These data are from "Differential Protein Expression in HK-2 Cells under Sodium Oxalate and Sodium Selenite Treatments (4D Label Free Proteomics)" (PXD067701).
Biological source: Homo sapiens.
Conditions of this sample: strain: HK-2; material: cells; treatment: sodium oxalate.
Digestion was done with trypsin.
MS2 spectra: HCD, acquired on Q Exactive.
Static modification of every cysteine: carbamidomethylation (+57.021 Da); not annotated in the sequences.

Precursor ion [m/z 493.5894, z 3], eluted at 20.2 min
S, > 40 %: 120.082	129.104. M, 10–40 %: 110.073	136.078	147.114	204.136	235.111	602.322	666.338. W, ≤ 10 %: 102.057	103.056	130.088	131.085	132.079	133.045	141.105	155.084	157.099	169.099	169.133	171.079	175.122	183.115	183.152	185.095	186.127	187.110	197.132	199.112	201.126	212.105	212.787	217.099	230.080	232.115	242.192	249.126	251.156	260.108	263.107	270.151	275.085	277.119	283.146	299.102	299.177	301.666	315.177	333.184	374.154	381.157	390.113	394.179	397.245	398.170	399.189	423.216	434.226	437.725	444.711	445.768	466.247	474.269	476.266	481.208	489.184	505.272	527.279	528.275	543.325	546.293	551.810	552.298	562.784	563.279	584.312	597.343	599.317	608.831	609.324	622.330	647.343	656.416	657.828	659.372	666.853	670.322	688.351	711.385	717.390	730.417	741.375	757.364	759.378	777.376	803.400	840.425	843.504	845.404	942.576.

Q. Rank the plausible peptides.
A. FDNCVLKPATEGK (prob. 99%)

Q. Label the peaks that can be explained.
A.
120.082 imm. F
129.104 y1-H2O
602.322 y6
204.136 y2
147.114 y1
235.111 a2
666.338 y12^2+
843.504 y8
730.417 y7
608.831 y11^2+
130.088 y1-NH3
263.107 b2
505.272 y5
390.113 internal DNC
551.810 y10^2+
133.045 imm. C(cam)
301.666 y6^2+
102.057 imm. E
187.110 y2-NH3
374.154 internal NCV
434.226 y4
942.576 y9
489.184 internal DNCV
584.312 y6-H2O
333.184 y3
186.127 y2-H2O
657.828 y12-NH3^2+

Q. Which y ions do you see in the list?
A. y1, y2, y3, y4, y5, y6, y7, y8, y9, y10, y11 and y12.

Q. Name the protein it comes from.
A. ATPase family AAA domain-containing protein 3B (ATAD3B, Q5T9A4), residues 489 to 501.

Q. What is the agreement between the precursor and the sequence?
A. Computed m/z 493.5818, giving +15.4 ppm error.

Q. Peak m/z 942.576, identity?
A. The peak at m/z 942.576 comes from y9, that is, the last 9 residues (VLKPATEGK), charge 1+.